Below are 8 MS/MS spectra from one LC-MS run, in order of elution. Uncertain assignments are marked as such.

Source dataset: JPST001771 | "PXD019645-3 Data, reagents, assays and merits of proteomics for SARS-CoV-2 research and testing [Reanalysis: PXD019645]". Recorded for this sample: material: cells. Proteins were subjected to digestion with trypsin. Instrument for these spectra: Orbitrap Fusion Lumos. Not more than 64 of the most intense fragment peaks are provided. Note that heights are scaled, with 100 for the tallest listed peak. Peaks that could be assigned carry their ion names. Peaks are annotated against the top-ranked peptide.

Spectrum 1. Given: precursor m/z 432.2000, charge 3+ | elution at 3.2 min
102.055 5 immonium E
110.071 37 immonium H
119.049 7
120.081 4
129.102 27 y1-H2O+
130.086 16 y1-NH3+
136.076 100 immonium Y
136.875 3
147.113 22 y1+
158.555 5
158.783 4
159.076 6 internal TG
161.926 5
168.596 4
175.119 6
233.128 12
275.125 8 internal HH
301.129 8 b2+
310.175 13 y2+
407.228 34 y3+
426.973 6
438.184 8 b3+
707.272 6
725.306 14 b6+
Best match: YHHTGEYPYK
Confidence: 0.90
Lower-ranked matches: none close
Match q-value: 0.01

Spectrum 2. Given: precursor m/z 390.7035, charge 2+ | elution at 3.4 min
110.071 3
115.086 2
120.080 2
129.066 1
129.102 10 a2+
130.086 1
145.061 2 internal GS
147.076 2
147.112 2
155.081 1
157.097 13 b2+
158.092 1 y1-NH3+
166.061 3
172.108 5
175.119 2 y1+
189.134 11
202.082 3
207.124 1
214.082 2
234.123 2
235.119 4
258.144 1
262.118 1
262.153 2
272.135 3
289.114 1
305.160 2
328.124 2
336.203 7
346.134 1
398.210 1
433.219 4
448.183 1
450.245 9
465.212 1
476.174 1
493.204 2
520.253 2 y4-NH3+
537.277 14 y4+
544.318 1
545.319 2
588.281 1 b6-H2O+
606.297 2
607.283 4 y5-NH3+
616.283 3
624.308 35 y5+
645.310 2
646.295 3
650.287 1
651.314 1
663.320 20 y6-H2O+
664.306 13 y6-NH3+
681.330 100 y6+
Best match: VGSAQYR
Confidence: 0.65
Lower-ranked matches: another sequence or form (prob. 0.35)

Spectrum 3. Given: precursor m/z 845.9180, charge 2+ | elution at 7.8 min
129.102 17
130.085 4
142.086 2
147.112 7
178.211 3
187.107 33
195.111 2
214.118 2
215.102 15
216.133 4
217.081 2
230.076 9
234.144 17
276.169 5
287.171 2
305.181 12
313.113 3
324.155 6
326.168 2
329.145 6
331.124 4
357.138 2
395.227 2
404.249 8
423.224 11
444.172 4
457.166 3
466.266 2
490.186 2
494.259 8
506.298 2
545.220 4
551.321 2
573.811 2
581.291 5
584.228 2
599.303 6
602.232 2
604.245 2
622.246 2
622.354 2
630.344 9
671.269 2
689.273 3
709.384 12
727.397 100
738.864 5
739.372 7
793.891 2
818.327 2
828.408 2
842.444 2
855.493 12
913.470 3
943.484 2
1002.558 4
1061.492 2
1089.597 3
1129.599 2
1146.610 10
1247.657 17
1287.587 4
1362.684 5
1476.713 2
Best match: not identified

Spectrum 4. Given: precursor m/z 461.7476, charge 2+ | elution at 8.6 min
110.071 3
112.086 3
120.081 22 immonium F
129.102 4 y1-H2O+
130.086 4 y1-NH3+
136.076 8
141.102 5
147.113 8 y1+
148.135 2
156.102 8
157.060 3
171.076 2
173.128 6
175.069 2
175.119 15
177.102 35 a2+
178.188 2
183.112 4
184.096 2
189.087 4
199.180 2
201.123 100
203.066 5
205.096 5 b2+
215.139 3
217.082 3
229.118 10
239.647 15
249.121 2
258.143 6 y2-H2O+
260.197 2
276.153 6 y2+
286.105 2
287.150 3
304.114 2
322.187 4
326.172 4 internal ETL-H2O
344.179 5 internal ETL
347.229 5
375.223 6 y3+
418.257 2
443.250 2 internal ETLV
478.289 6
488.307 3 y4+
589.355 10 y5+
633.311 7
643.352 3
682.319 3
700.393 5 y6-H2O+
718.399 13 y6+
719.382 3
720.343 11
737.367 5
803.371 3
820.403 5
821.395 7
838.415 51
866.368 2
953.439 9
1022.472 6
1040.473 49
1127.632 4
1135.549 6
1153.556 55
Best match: GFETLVEK
Confidence: 0.95
Lower-ranked matches: none close
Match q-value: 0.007

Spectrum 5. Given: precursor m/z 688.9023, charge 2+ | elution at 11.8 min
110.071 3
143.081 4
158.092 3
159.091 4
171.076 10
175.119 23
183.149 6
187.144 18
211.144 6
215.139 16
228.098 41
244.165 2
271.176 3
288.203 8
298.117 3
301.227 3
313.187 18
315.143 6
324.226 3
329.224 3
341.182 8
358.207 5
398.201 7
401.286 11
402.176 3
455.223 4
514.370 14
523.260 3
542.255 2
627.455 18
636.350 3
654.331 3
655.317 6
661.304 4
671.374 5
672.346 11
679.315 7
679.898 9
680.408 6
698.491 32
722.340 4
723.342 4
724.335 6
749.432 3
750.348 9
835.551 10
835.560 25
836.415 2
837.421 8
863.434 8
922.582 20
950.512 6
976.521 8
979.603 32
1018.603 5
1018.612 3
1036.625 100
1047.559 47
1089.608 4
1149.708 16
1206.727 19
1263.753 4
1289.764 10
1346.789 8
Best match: unknown

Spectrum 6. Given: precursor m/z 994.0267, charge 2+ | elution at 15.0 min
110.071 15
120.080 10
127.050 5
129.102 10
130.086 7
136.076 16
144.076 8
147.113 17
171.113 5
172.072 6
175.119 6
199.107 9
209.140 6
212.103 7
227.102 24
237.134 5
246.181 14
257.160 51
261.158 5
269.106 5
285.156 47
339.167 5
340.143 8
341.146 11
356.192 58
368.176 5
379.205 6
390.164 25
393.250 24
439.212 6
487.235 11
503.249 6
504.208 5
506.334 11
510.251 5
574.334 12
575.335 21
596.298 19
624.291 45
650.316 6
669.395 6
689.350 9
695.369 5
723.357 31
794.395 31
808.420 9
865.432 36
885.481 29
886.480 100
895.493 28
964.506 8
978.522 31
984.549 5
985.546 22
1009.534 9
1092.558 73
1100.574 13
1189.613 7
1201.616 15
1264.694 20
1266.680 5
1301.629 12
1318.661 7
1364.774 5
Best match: no peptide assigned

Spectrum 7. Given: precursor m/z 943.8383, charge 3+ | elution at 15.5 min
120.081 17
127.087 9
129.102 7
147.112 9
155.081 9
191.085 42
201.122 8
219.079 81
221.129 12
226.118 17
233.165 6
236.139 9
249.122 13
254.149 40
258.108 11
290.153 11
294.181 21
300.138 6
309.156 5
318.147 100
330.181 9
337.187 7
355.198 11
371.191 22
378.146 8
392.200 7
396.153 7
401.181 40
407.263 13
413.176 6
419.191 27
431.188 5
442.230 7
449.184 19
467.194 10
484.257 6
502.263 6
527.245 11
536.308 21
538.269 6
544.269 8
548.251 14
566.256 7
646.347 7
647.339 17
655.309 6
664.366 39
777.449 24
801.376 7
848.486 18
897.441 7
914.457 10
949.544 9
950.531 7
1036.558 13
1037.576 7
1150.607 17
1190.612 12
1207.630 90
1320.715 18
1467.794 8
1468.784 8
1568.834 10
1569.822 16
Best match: unidentified

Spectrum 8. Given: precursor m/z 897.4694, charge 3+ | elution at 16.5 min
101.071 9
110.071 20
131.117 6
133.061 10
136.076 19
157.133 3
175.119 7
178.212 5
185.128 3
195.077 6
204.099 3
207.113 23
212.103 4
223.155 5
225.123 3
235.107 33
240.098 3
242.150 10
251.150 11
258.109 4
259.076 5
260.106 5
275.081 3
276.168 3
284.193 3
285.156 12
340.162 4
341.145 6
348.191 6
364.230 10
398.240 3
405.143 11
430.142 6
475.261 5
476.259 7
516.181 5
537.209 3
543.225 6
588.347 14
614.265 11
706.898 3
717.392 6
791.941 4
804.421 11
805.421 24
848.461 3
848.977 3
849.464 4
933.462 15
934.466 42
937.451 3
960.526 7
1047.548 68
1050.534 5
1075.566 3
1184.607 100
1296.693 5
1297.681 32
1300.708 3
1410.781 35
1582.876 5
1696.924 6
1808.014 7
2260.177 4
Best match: none found